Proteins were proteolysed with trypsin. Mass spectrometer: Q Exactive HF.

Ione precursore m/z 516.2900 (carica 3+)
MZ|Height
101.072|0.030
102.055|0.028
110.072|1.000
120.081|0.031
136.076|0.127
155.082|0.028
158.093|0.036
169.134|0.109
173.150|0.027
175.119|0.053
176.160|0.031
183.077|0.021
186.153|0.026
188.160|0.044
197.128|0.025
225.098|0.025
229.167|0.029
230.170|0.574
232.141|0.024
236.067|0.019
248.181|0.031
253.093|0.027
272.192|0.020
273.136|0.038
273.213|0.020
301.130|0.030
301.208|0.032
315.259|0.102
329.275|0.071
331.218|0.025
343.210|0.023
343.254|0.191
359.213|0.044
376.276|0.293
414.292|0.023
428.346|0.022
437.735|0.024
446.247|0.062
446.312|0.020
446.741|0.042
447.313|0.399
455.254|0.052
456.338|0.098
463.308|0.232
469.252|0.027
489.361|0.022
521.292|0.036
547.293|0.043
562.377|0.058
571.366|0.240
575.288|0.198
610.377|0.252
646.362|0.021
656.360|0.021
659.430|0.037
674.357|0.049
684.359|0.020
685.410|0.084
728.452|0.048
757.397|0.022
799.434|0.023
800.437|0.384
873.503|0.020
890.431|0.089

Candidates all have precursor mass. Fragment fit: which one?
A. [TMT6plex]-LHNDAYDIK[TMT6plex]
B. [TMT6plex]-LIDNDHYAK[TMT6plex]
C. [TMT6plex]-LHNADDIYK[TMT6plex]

Option B: [TMT6plex]-LIDNDHYAK[TMT6plex].

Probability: 0.90
Annotation: [(376.28, "y1"), (447.31, "y2"), (610.38, "y3"), (343.25, "b1"), (456.34, "b2"), (571.37, "b3"), (685.41, "b4"), (800.44, "b5"), (469.25, "b6++"), (315.26, "a1"), (428.35, "a2"), (225.10, "internal DH-CO"), (253.09, "internal DH"), (273.14, "internal HY-CO"), (301.13, "internal HY"), (110.07, "imm. H"), (136.08, "imm. Y"), (230.17, "tag ion")]